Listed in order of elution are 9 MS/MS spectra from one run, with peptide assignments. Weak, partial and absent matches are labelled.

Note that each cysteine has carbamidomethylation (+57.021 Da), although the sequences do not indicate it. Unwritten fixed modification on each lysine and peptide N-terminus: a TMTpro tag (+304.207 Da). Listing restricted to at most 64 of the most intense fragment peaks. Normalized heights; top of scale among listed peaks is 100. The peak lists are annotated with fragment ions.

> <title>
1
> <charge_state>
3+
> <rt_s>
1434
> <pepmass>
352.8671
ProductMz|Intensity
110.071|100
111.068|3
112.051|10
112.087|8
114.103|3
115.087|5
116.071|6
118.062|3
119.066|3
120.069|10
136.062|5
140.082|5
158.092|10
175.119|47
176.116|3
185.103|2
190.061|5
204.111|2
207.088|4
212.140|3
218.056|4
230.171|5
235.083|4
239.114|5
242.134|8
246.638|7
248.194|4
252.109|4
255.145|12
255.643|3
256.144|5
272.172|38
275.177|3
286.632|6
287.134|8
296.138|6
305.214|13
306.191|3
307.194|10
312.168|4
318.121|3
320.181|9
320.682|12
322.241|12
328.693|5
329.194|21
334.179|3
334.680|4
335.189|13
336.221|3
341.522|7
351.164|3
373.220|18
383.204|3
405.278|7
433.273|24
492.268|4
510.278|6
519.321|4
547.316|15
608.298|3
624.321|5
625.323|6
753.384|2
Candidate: none found

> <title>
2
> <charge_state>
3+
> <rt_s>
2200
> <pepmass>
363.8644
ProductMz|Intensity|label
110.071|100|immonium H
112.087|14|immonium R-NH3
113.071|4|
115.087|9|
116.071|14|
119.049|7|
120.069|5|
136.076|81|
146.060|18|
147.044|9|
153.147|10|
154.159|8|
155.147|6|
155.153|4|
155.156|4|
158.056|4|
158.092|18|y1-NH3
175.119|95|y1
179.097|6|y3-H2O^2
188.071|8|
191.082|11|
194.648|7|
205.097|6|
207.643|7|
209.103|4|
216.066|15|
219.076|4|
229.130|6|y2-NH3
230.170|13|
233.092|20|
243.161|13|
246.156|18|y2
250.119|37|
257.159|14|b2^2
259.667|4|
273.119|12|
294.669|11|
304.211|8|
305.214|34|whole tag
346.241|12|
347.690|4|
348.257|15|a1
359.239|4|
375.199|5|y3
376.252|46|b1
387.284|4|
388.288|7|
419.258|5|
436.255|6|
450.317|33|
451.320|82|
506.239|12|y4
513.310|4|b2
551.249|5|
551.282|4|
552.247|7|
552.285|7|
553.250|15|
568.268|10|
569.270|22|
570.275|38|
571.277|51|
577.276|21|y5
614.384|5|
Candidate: AHAMEAR - 95%
Molecular formula: C39[13C]7H77N13[15N]2O13S; Intensity explained: 37%; Bond coverage: 6 of 6; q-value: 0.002

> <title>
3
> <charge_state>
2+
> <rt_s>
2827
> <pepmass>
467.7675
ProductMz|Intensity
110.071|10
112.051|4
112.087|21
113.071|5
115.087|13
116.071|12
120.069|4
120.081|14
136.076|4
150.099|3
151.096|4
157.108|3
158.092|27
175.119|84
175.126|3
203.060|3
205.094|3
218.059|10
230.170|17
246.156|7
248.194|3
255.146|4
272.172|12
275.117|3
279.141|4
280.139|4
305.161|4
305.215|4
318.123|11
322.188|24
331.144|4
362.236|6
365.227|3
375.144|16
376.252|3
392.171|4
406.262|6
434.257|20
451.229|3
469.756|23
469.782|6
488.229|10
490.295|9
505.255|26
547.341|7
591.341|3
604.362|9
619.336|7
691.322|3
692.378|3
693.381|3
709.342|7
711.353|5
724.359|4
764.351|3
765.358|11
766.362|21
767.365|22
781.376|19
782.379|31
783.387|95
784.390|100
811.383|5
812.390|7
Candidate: not identified

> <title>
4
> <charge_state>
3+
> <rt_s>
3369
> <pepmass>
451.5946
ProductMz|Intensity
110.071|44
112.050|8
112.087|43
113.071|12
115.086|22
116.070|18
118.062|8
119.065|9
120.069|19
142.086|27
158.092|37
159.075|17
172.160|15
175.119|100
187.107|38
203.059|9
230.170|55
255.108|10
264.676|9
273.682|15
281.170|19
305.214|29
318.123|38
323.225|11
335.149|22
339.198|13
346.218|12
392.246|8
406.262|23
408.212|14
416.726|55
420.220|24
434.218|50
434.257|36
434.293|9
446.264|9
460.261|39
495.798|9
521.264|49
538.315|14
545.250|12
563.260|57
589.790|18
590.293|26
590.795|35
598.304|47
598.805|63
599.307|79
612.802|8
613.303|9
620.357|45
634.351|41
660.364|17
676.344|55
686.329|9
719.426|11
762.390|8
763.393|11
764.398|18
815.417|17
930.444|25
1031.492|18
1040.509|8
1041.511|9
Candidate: no peptide assigned

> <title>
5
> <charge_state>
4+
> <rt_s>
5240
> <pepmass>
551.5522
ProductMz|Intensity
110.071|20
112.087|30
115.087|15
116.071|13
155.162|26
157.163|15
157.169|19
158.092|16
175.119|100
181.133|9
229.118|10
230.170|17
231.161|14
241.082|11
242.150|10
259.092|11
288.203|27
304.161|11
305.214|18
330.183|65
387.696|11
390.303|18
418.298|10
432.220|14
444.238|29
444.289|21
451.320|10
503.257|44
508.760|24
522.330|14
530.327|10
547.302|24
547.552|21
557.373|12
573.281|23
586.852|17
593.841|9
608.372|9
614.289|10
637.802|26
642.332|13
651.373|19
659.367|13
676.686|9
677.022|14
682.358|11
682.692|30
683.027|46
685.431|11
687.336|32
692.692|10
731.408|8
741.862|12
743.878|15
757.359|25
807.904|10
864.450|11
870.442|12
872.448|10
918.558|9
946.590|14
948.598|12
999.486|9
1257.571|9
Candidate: not identified

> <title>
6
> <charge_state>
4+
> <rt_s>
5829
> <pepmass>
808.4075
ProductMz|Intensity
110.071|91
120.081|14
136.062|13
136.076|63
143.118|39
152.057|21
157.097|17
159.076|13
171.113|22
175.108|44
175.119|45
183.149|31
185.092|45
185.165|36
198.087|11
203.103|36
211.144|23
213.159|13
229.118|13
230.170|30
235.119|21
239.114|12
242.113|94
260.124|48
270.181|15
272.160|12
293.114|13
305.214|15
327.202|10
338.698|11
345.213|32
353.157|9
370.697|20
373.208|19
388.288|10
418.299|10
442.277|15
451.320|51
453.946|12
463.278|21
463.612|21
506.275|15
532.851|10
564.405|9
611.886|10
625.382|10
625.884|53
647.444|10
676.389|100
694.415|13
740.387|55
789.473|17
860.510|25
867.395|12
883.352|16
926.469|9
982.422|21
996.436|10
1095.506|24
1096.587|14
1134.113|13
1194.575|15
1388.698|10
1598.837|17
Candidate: no reliable match

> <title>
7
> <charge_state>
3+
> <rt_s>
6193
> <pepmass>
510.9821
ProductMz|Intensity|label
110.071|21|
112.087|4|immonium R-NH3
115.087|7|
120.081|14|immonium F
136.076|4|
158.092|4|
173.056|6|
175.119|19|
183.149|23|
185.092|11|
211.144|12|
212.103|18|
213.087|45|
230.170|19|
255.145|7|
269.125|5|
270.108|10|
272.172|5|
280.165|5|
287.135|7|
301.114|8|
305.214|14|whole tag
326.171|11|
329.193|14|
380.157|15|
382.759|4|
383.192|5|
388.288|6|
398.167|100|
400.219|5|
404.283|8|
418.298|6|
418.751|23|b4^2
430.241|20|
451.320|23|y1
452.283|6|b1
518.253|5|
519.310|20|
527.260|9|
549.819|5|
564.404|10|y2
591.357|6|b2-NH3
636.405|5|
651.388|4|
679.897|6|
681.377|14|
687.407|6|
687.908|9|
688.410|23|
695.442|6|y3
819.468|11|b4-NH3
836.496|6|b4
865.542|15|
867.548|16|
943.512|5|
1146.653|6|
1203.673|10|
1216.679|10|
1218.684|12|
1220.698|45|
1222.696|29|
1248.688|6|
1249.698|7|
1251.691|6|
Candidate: FRLDMLK - 40%; FRVEMIK - 20%
The fragments do not clearly separate these candidates.

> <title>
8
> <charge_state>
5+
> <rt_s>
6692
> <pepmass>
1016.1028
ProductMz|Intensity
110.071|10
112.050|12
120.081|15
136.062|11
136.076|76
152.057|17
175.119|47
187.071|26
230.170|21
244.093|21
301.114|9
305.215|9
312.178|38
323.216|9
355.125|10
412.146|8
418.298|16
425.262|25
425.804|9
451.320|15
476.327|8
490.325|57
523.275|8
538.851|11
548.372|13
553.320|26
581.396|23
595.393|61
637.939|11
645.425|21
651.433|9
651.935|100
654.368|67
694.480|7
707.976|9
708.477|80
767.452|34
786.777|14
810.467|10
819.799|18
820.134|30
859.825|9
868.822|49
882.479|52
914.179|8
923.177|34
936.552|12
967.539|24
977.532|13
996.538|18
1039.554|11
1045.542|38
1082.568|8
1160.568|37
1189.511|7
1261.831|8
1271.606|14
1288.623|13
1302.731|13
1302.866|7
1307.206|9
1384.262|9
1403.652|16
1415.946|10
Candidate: no reliable match

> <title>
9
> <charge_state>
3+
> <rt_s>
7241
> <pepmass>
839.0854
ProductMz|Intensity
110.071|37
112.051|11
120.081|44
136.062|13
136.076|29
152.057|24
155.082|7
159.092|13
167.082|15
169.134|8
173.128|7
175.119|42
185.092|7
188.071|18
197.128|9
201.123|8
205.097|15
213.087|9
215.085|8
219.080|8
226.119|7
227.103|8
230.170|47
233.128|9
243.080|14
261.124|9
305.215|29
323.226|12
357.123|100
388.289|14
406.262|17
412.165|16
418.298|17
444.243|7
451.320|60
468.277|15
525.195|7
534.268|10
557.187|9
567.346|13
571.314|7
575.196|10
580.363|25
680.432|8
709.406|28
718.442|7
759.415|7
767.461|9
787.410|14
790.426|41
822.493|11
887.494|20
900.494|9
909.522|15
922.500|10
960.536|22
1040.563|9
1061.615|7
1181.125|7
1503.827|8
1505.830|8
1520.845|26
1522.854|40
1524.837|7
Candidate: no reliable match

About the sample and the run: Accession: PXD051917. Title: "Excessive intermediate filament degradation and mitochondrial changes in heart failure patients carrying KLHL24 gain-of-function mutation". The sample was taken from Homo sapiens. The study asks how a gain-of-function mutation in the ubiquitin ligase adaptor KLHL24 causes heart failure. It compares patient-derived induced pluripotent stem cell cardiomyocytes carrying the mutation with gene-repaired isogenic controls by TMT proteomics, and patient left ventricle tissue with control tissue by label-free proteomics. The protease used was trypsin. The measurements used Orbitrap Exploris 480 as the mass spectrometer and HCD for fragmentation.